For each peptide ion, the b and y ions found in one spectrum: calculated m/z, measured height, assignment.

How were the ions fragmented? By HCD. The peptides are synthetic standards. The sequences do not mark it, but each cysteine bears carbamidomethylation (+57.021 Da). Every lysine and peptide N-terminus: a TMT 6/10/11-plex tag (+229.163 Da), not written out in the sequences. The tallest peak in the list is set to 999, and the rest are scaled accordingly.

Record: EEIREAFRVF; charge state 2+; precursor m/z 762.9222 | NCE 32
166.09 60 y1
265.15 30 y2
359.21 120 b1
421.26 20 y3
443.75 20 b5++
488.26 230 b2
519.30 260 y8++
552.80 20 b7++
568.32 20 y4
583.82 350 y9++
601.34 90 b3
630.85 999 b8++
639.36 210 y5
680.38 390 b9++
757.44 110 b4
768.40 150 y6
886.48 120 b5
924.51 30 y7
957.52 30 b6
1037.59 160 y8
1104.59 60 b7
1166.63 60 y9

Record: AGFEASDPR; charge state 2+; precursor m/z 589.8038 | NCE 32
175.12 60 y1
272.17 999 y2
301.21 30 b1
358.23 10 b2
505.30 10 b3
634.34 40 b4
705.38 20 b5
792.41 20 b6
907.44 779 b7

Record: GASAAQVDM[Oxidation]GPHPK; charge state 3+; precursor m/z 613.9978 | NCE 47
237.17 10 y2++
287.19 60 b1
305.70 40 y3++
354.22 10 y4++
358.23 70 b2
376.28 200 y1
382.73 20 y5++
445.26 150 b3
473.33 999 y2
516.30 360 b4
587.34 250 b5
610.39 30 y3
707.44 10 y4
715.39 190 b6
764.46 20 y5
814.46 30 b7
929.49 70 b8

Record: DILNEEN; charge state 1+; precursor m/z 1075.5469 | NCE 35
133.06 10 y1
345.20 999 b1
458.28 599 b2
571.37 350 b3
685.41 250 b4
814.45 170 b5
943.49 90 b6

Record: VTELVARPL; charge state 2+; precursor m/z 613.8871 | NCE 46
229.15 789 y2
329.24 440 b1
385.26 70 y3
430.29 200 b2
456.29 70 y4
499.81 80 b7++
555.36 110 y5
559.33 999 b3
668.45 140 y6
672.41 779 b4
771.48 300 b5
797.49 60 y7
842.52 120 b6
898.54 150 y8
998.62 30 b7

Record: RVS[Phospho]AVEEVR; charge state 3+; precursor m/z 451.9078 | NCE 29
175.12 280 y1
193.64 90 b1++
243.17 60 b2++
274.19 999 y2
326.67 110 b3++
362.19 30 b4++
403.23 150 y3
411.73 160 b5++
476.25 250 b6++
532.27 390 y4
540.77 490 b7++
590.30 30 b8++
631.34 180 y5
702.38 220 y6

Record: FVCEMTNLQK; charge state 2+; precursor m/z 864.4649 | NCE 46
376.28 300 y1
377.24 999 b1
476.31 390 b2
504.33 150 y2
617.42 60 y3
636.34 280 b3
731.46 40 y4
765.38 410 b4
832.51 30 y5
896.42 140 b5
963.55 10 y6
997.47 40 b6
1111.51 50 b7

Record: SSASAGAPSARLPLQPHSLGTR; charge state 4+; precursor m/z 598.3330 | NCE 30
175.12 70 y1
299.16 10 y8+++
333.19 50 y3
335.69 60 y6++
384.21 430 y7++
446.27 80 y4
475.27 70 b3
533.30 360 y5
543.98 509 y15+++
562.30 190 b4
567.66 40 y16+++
586.66 60 y17+++
586.81 60 b11++
610.34 40 y18+++
620.01 80 b17+++
633.34 80 b5
639.35 20 y19+++
643.36 160 b12++
649.02 50 b18+++
670.36 160 y6
690.36 619 b6
723.42 40 y13++
739.40 40 b21+++
748.43 450 b14++
761.40 450 b7
766.94 100 y14++
767.42 689 y7
812.45 879 b15++
815.46 999 y15++
850.98 50 y16++
879.49 160 y17++
915.01 40 y18++
958.53 40 y19++
1105.61 20 y10

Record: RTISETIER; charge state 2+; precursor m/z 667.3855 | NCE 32
175.12 999 y1
304.16 40 y2
386.27 170 b1
459.27 90 b6++
515.81 70 b7++
518.29 230 y4
580.33 230 b8++
734.37 60 y6
816.48 230 b5
847.45 110 y7
917.53 90 b6
948.50 410 y8
1030.61 130 b7
1159.65 749 b8

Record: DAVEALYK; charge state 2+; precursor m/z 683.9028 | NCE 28
345.20 919 b1
376.28 879 y1
416.23 849 b2
515.30 899 b3
539.34 939 y2
644.35 999 b4
652.42 500 y3
715.38 839 b5
723.46 789 y4
828.47 749 b6
852.50 689 y5
951.57 260 y6
991.53 240 b7
1022.61 320 y7

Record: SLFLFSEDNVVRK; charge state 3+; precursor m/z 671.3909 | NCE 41
266.69 27 y2++
316.23 27 y3++
317.20 559 b1
365.76 53 y4++
376.28 506 y1
422.78 986 y5++
430.29 559 b2
480.30 200 y6++
532.38 40 y2
544.82 27 y7++
577.35 999 b3
588.33 67 y8++
631.45 40 y3
661.87 133 y9++
690.44 893 b4
718.41 146 y10++
730.51 27 y4
791.94 160 y11++
818.95 40 b12++
837.51 306 b5
844.56 186 y5
848.49 93 y12++
924.54 120 b6
959.58 67 y6
1053.58 53 b7
1088.63 53 y7
1168.61 226 b8
1175.66 200 y8
1282.65 93 b9
1322.73 240 y9
1381.72 27 b10
1435.81 107 y10
1582.88 40 y11

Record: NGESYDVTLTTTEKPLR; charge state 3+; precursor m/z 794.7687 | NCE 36
175.12 440 y1
288.20 30 y2
344.21 120 b1
371.76 350 y4++
385.26 200 y3
401.23 70 b2
486.81 40 y6++
530.28 250 b3
537.33 60 y7++
587.85 110 y8++
617.31 290 b4
644.40 110 y9++
694.92 150 y10++
742.51 100 y4
744.45 340 y11++
801.97 50 y12++
871.56 90 y5
883.50 50 y13++
895.40 999 b6
927.01 100 y14++
972.60 190 y6
994.47 260 b7
999.53 140 b14++
1020.05 70 y16++
1073.65 280 y7
1095.52 270 b8
1104.59 200 b16++
1174.70 390 y8
1208.60 80 b9
1287.78 200 y9
1388.83 170 y10